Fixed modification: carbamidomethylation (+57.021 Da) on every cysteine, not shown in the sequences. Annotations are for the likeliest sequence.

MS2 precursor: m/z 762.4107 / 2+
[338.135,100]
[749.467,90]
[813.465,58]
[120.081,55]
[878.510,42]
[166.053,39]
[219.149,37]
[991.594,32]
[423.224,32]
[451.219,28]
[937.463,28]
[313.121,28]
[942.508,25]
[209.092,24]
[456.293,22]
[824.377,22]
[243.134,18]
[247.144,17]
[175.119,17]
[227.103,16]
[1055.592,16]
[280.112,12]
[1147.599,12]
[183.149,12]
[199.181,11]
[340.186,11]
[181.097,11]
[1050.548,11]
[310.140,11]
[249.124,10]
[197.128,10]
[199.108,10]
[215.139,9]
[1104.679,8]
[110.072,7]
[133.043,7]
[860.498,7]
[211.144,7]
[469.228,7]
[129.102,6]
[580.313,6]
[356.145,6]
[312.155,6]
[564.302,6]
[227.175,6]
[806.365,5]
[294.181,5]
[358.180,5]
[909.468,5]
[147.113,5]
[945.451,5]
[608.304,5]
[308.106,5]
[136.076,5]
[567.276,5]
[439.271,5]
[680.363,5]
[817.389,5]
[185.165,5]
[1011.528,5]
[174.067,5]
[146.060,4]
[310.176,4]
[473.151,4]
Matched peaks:
- 338.135: b3-H2O
- 749.467: y7-CH4SO
- 813.465: y7
- 878.510: y8-CH4SO
- 991.594: y9-CH4SO
- 451.219: b4-H2O
- 942.508: y8
- 209.092: b2-H2O
- 456.293: y4
- 175.119: y1
- 227.103: b2
- 1055.592: y9
- 340.186: int. PEL
- 199.108: a2
- 1104.679: y10-CH4SO
- 469.228: b4
- 356.145: b3
- 564.302: b5-H2O
- 358.180: int. PLM(ox)
- 439.271: y4-NH3
Call: EPELLEPLM(ox)PAIR
Match confidence: confident
Precursor error: +0.2 ppm | Share of listed intensity explained: 50%

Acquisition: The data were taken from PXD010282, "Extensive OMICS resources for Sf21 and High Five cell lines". The study's record names Spodoptera frugiperda and Trichoplusia ni. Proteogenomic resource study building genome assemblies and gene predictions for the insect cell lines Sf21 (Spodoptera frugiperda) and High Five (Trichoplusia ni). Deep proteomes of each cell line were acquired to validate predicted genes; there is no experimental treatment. Sample conditions: strain: Sf21; material: cells; extract: tryptic peptides, high pH reversed-phase prefractionated; method: MaxQuant Andromeda peak list, HCD FTMS. enzyme=trypsin. Charge deconvolution was applied to those fragments whose charge was readable.